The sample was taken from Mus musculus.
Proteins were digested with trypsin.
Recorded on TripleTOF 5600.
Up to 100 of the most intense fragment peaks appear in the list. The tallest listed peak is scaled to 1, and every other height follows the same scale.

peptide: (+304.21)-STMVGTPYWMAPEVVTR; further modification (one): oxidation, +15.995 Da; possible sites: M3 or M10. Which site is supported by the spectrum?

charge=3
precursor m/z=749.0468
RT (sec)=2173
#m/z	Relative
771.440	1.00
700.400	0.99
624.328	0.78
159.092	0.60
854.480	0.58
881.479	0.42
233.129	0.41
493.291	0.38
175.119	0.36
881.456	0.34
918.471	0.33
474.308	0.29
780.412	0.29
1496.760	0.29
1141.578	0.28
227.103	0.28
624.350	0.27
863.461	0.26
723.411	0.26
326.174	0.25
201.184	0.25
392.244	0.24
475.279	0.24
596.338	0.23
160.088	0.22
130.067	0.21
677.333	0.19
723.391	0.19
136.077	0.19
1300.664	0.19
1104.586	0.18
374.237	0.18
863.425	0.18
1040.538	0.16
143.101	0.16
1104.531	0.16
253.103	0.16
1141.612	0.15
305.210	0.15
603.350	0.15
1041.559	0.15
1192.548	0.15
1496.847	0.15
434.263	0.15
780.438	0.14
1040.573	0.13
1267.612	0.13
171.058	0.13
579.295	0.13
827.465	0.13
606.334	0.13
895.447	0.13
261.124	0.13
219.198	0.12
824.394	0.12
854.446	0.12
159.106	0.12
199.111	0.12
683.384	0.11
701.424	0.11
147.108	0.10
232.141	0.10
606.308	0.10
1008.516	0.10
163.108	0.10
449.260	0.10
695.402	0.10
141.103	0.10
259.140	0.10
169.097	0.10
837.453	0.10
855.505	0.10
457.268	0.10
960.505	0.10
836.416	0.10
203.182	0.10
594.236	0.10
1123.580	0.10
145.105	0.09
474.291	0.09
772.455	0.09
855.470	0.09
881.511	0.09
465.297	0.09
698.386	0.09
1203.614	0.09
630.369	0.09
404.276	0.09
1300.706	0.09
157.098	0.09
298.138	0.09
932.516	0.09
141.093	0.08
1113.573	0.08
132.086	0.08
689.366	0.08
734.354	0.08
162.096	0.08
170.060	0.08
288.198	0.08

The modification lies on M10, hence (+304.21)-STMVGTPYWM(+15.99)APEVVTR. Checked against b3 at 624.328, b6 at 881.479 and y8 at 918.471: M10 fits, no fit for M3.

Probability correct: 99%
Peaks accounted for: Y immonium 136.077, int AP-CO 141.103, int VG 157.098, W immonium 159.092, int AP 169.097, y1 175.119, int PE 227.103, int PY-CO 233.129, y2-NH3 259.140, int PY 261.124, int APE 298.138, tag ion 305.210, b1 392.244, y4-NH3 457.268, a2 465.297, y4 474.308, b2-H2O 475.279, b2 493.291, int PYWM(+15.99) 594.236, a3 596.338, y5 603.350, b3-H2O 606.334, b3 624.328, y6-NH3 683.384, a4 695.402, y6 700.400, b4 723.411, y7 771.440, b5 780.412, b6-H2O 863.461, b6 881.479, y8 918.471, b7-H2O 960.505, y9 1104.531, b8-H2O 1123.580, b8 1141.578, y10-CH4SO 1203.614, y10 1267.612, y11-CH4SO 1300.664